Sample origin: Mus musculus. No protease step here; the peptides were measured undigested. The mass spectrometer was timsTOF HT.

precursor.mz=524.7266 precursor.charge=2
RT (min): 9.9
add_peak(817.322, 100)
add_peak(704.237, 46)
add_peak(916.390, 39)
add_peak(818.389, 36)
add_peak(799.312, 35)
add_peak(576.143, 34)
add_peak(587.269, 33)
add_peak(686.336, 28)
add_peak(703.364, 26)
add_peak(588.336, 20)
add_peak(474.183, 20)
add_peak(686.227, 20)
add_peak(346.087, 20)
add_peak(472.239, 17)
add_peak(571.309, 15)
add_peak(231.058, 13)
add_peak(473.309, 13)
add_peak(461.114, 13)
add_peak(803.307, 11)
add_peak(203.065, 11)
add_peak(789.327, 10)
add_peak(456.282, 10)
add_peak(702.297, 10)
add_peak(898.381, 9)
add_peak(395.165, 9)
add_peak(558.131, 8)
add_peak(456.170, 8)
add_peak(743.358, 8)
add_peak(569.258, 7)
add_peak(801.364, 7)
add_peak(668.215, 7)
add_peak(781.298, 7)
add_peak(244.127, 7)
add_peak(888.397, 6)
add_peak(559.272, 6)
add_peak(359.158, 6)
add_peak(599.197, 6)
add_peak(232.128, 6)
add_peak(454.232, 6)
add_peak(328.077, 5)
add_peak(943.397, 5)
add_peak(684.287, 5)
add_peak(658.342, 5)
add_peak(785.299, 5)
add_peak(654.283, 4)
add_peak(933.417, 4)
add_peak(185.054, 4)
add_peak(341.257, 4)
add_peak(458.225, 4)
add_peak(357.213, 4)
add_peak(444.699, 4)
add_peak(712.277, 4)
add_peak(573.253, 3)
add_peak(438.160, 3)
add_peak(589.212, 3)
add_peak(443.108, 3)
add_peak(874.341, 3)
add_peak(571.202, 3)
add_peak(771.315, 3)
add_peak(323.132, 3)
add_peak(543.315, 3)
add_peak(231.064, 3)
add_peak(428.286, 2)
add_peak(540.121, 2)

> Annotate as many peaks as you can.
232.128 [y3 +VGG] | 473.309 [y5 +KI] | 588.336 [y6 +D] | 703.364 [y7 +D] | 818.389 [y8 +D] | 933.417 [y9 +D] | 231.064 [b2 +DD] | 346.087 [b3 +D] | 461.114 [b4 +D] | 576.143 [b5 +D] | 704.237 [b6 +K] | 817.322 [b7 +I] | 916.390 [b8 +V] | 456.282 [y5-17] | 571.309 [y6-17] | 686.336 [y7-17] | 801.364 [y8-17] | 328.077 [b3-18] | 443.108 [b4-18] | 558.131 [b5-18] | 686.227 [b6-18] | 799.312 [b7-18] | 898.381 [b8-18] | 203.065 [a2] | 789.327 [a7] | 888.397 [a8] | 341.257 [int KIV] | 357.213 [int DKI] | 359.158 [int DDK] | 472.239 [int DDKI] | 474.183 [int DDDK]

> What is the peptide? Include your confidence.
DDDDDKIVGG
Confidence in the match: 99%

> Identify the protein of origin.
trypsin (Prss3b, Q9CPN9), residues 19 to 28.

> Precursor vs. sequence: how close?
The error is +2.9 ppm relative to the theoretical m/z of 524.7251.

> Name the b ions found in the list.
b2, b3, b4, b5, b6, b7 and b8.

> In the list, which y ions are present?
y3, y5, y6, y7, y8 and y9.